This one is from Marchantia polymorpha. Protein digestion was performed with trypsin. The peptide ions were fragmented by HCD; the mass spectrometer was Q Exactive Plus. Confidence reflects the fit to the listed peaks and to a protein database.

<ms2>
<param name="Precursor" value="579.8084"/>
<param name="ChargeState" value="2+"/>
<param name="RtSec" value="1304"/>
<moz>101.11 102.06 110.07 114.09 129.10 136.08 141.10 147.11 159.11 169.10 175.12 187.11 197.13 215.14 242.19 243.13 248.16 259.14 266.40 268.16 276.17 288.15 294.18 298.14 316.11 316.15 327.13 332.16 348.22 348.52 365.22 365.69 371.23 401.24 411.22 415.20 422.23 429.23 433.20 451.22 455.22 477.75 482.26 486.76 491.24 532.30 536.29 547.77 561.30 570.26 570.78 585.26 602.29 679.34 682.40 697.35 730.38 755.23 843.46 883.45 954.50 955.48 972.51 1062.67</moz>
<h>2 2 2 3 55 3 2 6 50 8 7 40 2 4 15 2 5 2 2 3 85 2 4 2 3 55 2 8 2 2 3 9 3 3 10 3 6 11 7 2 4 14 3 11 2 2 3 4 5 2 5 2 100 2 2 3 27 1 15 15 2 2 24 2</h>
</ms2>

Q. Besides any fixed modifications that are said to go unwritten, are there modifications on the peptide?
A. No, nothing to report.

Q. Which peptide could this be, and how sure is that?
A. SVELKPNDTR, 99%

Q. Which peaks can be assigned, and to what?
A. 602.29 y5 | 276.17 y2 | 316.15 b3 | 159.11 a2 | 187.11 b2 | 730.38 y6 | 972.51 y8 | 883.45 b8 | 242.19 int LK | 843.46 y7 | 477.75 y8-H2O(2+) | 486.76 y8(2+) | 429.23 b4 | 411.22 b4-H2O | 365.69 y6(2+) | 169.10 b2-H2O | 175.12 y1 | 422.23 y7(2+) | 455.22 int KPND | 215.14 int EL-CO | 536.29 y9(2+) | 401.24 a4 | 371.23 int ELK | 955.48 y8-NH3 | 102.06 immonium E | 585.26 y5-NH3 | 954.50 y8-H2O | 259.14 y2-NH3 | 288.15 a3 | 298.14 b3-H2O | 243.13 int EL | 101.11 immonium K | 327.13 int PND

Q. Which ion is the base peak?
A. m/z 602.29: y5, the last 5 residues (PNDTR), charge 1+.